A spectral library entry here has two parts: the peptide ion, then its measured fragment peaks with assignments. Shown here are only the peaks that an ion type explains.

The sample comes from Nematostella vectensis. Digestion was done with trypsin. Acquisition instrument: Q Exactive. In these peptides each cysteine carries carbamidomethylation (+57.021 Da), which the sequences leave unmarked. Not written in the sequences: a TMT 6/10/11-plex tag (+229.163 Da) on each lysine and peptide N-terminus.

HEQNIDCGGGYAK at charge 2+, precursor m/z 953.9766
-----
230.169, int 1.00 cleaved tag
339.233, int 0.17 a1
367.228, int 0.37 b1
376.274, int 0.32 y1
447.311, int 0.16 y2
468.275, int 0.05 a2
496.270, int 0.27 b2
610.373, int 0.05 y3
624.327, int 0.12 b3
667.395, int 0.07 y4
724.415, int 0.06 y5
738.370, int 0.19 b4
781.438, int 0.10 y6
823.458, int 0.06 a5
851.454, int 0.09 b5
941.467, int 0.26 y7
966.480, int 0.22 b6
1056.495, int 0.14 y8
1169.577, int 0.04 y9
1283.623, int 0.05 y10
1394.662, int 0.04 y11-NH3
-----
Confidence: 99%

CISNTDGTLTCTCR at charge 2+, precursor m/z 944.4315
-----
112.087, int 0.07 Imm-R-NH3
133.043, int 0.07 Imm-C(cam)
175.119, int 0.27 y1
230.170, int 0.57 cleaved tag
262.085, int 0.08 internal TC
318.122, int 0.14 y2-NH3
362.205, int 0.31 a1
390.200, int 0.78 b1
419.169, int 0.08 y3-NH3
475.289, int 0.18 a2
503.284, int 0.26 b2
579.200, int 0.08 y4-NH3
590.316, int 0.16 b3
697.273, int 0.08 y5
704.358, int 0.16 b4
805.405, int 0.07 b5
920.432, int 0.53 b6
968.427, int 1.00 y8
977.453, int 0.07 b7
1060.490, int 0.11 b8-H2O
1078.501, int 0.15 b8
1083.453, int 0.11 y9
1184.500, int 0.09 y10
1191.586, int 0.09 b9
1292.631, int 0.07 b10
1298.543, int 0.10 y11
1385.576, int 0.30 y12
1498.660, int 0.19 y13
-----
Confidence: 99%

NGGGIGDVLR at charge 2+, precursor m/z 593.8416
-----
112.087, int 0.16 Imm-R-NH3
158.092, int 0.15 y1-NH3
175.118, int 1.00 y1
230.169, int 0.69 cleaved tag
271.175, int 0.13 y2-NH3
288.202, int 0.73 y2
344.212, int 0.10 b1
387.270, int 0.42 y3
515.276, int 0.11 b4
800.407, int 0.54 b7
843.466, int 0.10 y9
899.475, int 0.17 b8
-----
Confidence: 99%

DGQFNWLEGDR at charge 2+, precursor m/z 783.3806
-----
112.087, int 0.13 Imm-R-NH3
120.080, int 0.07 Imm-F
158.092, int 0.17 y1-NH3
175.118, int 1.00 y1
230.169, int 0.31 cleaved tag
273.118, int 0.07 y2-NH3
330.139, int 0.10 y3-NH3
345.196, int 0.34 b1
347.166, int 0.42 y3
402.217, int 0.09 b2
476.208, int 0.07 y4
502.280, int 0.11 a3
530.275, int 0.27 b3
589.291, int 0.07 y5
649.348, int 0.09 a4
677.343, int 0.15 b4
763.390, int 0.07 a5
791.385, int 0.55 b5
872.385, int 0.06 y7-NH3
889.412, int 0.08 y7
949.469, int 0.18 a6
977.463, int 0.30 b6
1036.479, int 0.11 y8
1090.547, int 0.15 b7
1219.590, int 0.14 b8
1221.559, int 0.57 y10
1391.627, int 0.17 b10
-----
Confidence: 99%